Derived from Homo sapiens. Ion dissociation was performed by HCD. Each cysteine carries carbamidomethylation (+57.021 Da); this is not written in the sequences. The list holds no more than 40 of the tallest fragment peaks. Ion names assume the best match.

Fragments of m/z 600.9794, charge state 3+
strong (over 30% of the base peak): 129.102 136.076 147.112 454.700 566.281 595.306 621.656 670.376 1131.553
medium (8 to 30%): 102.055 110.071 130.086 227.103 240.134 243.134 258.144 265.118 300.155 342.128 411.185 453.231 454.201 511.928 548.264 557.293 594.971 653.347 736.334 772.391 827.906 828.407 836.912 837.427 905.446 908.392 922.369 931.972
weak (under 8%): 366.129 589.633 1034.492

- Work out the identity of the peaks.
    147.11 y1
  905.45 y7
  453.23 y7++
  1034.49 y8
  1131.55 y9
  566.28 y9++
  772.39 y13++
  836.91 y14++
  258.14 b2
  557.29 b5
  670.38 b6
  827.91 b14++
  129.10 y1-H2O
  130.09 y1-NH3
  828.41 y14-NH3++
  240.13 b2-H2O
  653.35 b6-NH3
  594.97 precursor-H2O+++
  595.31 precursor-NH3+++
  227.10 internal-PE
  243.13 internal-LE
  300.16 internal-EGL
  342.13 internal-PED
  102.06 imm(E)

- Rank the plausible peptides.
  {"KEGLELPEDEEEKKK": 0.99}